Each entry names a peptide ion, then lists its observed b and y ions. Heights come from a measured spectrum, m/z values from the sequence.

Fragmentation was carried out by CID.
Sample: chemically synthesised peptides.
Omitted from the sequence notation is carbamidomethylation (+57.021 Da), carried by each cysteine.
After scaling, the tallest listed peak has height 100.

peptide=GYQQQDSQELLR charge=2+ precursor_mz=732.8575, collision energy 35
221.092:4.1 <b2+>
288.203:42.9 <y2+>
349.151:18.3 <b3+>
373.214:0.9 <y6++>
401.287:35.7 <y3+>
477.209:15.6 <b4+>
494.757:4.4 <y8++>
530.330:41.4 <y4+>
558.786:8.9 <y9++>
605.268:46.2 <b5+>
622.815:40.0 <y10++>
658.388:21.3 <y5+>
704.347:6.6 <y11++>
720.295:15.1 <b6+>
745.420:47.3 <y6+>
807.327:7.4 <b7+>
860.447:100.0 <y7+>
935.385:15.8 <b8+>
988.506:67.5 <y8+>
1064.428:16.0 <b9+>
1116.564:60.8 <y9+>
1177.512:31.5 <b10+>
1244.623:2.1 <y10+>
1290.596:28.9 <b11+>

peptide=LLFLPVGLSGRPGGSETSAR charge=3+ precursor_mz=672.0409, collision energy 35
227.175:3.4 <b2+>
325.659:0.1 <y6++>
354.170:0.1 <y7++>
374.244:12.8 <b3+>
431.207:0.5 <y9++>
434.236:0.2 <y4+>
487.328:8.7 <b4+>
509.257:0.6 <y10++>
537.768:4.9 <y11++>
563.278:0.1 <y5+>
577.358:2.3 <b11++>
581.284:4.3 <y12++>
584.381:0.7 <b5+>
637.826:2.7 <y13++>
650.310:0.1 <y6+>
654.395:0.8 <b13++>
666.337:2.1 <y14++>
683.449:0.9 <b6+>
707.332:0.1 <y7+>
715.871:1.8 <y15++>
726.422:0.1 <b15++>
740.471:0.6 <b7+>
764.353:100.0 <y8+>
764.397:100.0 <y16++>
790.943:0.1 <b16++>
820.939:14.8 <y17++>
853.555:1.5 <b8+>
861.406:2.5 <y9+>
884.983:0.1 <b18++>
894.474:71.3 <y18++>
940.587:1.2 <b9+>
951.016:1.8 <y19++>
997.608:0.2 <b10+>
1074.529:0.1 <y11+>
1153.709:0.2 <b11+>

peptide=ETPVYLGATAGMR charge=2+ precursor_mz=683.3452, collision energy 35
231.098:0.7 <b2+>
306.159:1.4 <y2+>
328.150:0.5 <b3+>
332.166:0.3 <y7++>
363.181:6.9 <y3+>
388.708:0.1 <y8++>
427.219:1.5 <b4+>
434.218:7.0 <y4+>
470.239:0.5 <y9++>
535.266:9.2 <y5+>
568.300:100.0 <y11++>
590.282:4.3 <b5+>
606.303:6.6 <y6+>
618.824:1.3 <y12++>
663.324:35.3 <y7+>
703.366:8.6 <b6+>
760.388:2.3 <b7+>
776.408:23.0 <y8+>
831.425:3.2 <b8+>
932.472:2.4 <b9+>
939.472:15.8 <y9+>
1003.509:2.7 <b10+>
1038.540:0.9 <y10+>
1060.531:0.9 <b11+>
1135.593:7.1 <y11+>
1191.571:1.3 <b12+>
1236.641:0.1 <y12+>

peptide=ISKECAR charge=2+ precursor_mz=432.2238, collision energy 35
175.119:9.9 <y1+>
201.123:8.5 <b2+>
246.156:3.1 <y2+>
268.118:3.9 <y4++>
309.649:5.6 <b5++>
329.218:3.6 <b3+>
332.166:87.4 <y5++>
345.168:4.7 <b6++>
375.682:100.0 <y6++>
406.187:22.9 <y3+>
458.261:8.1 <b4+>
535.229:56.6 <y4+>
618.292:1.3 <b5+>
663.324:24.3 <y5+>
689.329:3.8 <b6+>
750.356:17.1 <y6+>

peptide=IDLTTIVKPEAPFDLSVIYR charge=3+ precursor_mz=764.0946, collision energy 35
226.137:0.6 <y3++>
229.118:1.4 <b2+>
319.187:0.4 <y5++>
338.182:8.9 <y2+>
342.202:4.5 <b3+>
375.729:0.5 <y6++>
433.243:0.5 <y7++>
443.250:4.6 <b4+>
451.266:20.0 <y3+>
491.303:0.8 <b9++>
544.298:6.8 <b5+>
550.335:18.6 <y4+>
555.303:54.5 <y9++>
555.824:54.5 <b10++>
590.822:5.2 <y10++>
591.342:8.0 <b11++>
637.367:37.4 <y5+>
655.343:1.1 <y11++>
657.382:19.2 <b6+>
703.869:32.1 <y12++>
750.451:12.7 <y6+>
756.450:1.8 <b7+>
767.917:0.8 <y13++>
770.917:5.1 <b14++>
817.451:100.0 <y14++>
827.459:9.4 <b15++>
865.478:18.1 <y7+>
870.975:3.5 <b16++>
873.993:45.2 <y15++>
884.545:12.2 <b8+>
920.509:6.5 <b17++>
924.517:55.2 <y16++>
975.041:40.1 <y17++>
977.051:7.2 <b18++>
981.598:1.6 <b9+>
1012.546:7.2 <y8+>
1031.583:30.2 <y18++>
1058.582:2.5 <b19++>
1089.096:3.8 <y19++>
1109.599:13.5 <y9+>
1110.641:11.5 <b10+>
1180.636:2.7 <y10+>
1181.678:22.2 <b11+>
1278.730:0.3 <b12+>
1309.679:0.8 <y11+>
1406.731:4.0 <y12+>
1425.799:0.5 <b13+>
1540.826:0.5 <b14+>
1653.910:0.1 <b15+>

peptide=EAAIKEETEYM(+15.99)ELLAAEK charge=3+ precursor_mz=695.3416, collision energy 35
201.087:1.2 <b2+>
272.124:2.5 <b3+>
276.155:21.3 <y2+>
322.703:0.5 <y6++>
347.193:49.3 <y3+>
385.208:4.1 <b4+>
386.198:1.5 <b7++>
387.224:3.6 <y7++>
418.230:100.0 <y4+>
460.742:19.0 <y8++>
501.243:4.3 <b9++>
513.303:2.3 <b5+>
531.314:56.6 <y5+>
542.273:66.2 <y9++>
582.775:10.7 <b10++>
606.794:7.2 <y10++>
644.398:34.4 <y6+>
656.292:13.2 <b11++>
657.318:22.8 <y11++>
720.814:5.2 <b12++>
721.840:14.2 <y12++>
771.388:3.6 <b7+>
773.440:68.8 <y7+>
777.356:27.5 <b13++>
786.361:10.4 <y13++>
833.898:21.4 <b14++>
850.408:25.8 <y14++>
869.416:18.4 <b15++>
872.436:2.7 <b8+>
904.935:9.7 <b16++>
906.950:8.1 <y15++>
920.476:46.7 <y8+>
969.456:5.3 <b17++>
1001.479:13.1 <b9+>
1083.539:19.5 <y9+>
1164.542:2.8 <b10+>
1212.582:2.3 <y10+>
1440.620:0.5 <b12+>
1553.704:0.4 <b13+>

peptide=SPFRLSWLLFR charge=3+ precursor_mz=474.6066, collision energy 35
175.119:5.6 <y1+>
185.092:8.1 <b2+>
218.139:3.7 <y3++>
244.634:4.3 <b4++>
274.681:9.7 <y4++>
301.176:3.7 <b5++>
322.187:31.5 <y2+>
332.160:2.4 <b3+>
344.692:21.1 <b6++>
367.721:20.4 <y5++>
411.237:7.8 <y6++>
435.271:100.0 <y3+>
437.732:27.0 <b7++>
488.262:5.7 <b4+>
494.274:28.8 <b8++>
545.830:4.6 <y8++>
548.355:36.1 <y4+>
550.816:9.3 <b9++>
601.346:7.7 <b5+>
619.364:59.3 <y9++>
624.350:2.6 <b10++>
667.890:6.2 <y10++>
688.378:15.4 <b6+>
734.435:18.2 <y5+>
821.467:2.6 <y6+>
874.457:15.5 <b7+>
987.541:4.1 <b8+>

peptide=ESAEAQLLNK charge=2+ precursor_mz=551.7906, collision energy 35
217.082:1.3 <b2+>
261.156:62.3 <y2+>
288.119:5.7 <b3+>
308.195:3.0 <y5++>
343.713:1.9 <y6++>
374.240:44.8 <y3+>
408.235:8.6 <y7++>
417.162:9.3 <b4+>
443.753:15.7 <y8++>
487.269:100.0 <y9++>
487.324:100.0 <y4+>
488.199:32.0 <b5+>
615.382:62.7 <y5+>
616.257:26.2 <b6+>
686.420:72.6 <y6+>
729.341:7.4 <b7+>
815.462:33.9 <y7+>
842.425:23.6 <b8+>
886.499:8.3 <y8+>
956.468:22.3 <b9+>
973.531:25.1 <y9+>

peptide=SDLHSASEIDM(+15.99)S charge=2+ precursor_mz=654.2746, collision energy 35
203.066:0.8 <b2+>
253.085:9.2 <y2+>
306.143:0.1 <b6++>
316.150:0.5 <b3+>
368.112:34.7 <y3+>
414.180:0.3 <b8++>
453.209:6.4 <b4+>
481.196:18.1 <y4+>
496.703:0.7 <y9++>
528.236:12.9 <b10++>
540.241:4.3 <b5+>
553.245:4.0 <y10++>
601.753:90.7 <b11++>
610.239:7.6 <y5+>
611.278:14.8 <b6+>
697.271:9.8 <y6+>
698.310:14.0 <b7+>
768.308:2.0 <y7+>
827.353:41.0 <b8+>
855.340:5.3 <y8+>
940.437:100.0 <b9+>
992.399:2.2 <y9+>
1055.464:33.6 <b10+>
1105.483:1.2 <y10+>
1202.499:0.3 <b11+>
1220.510:0.1 <y11+>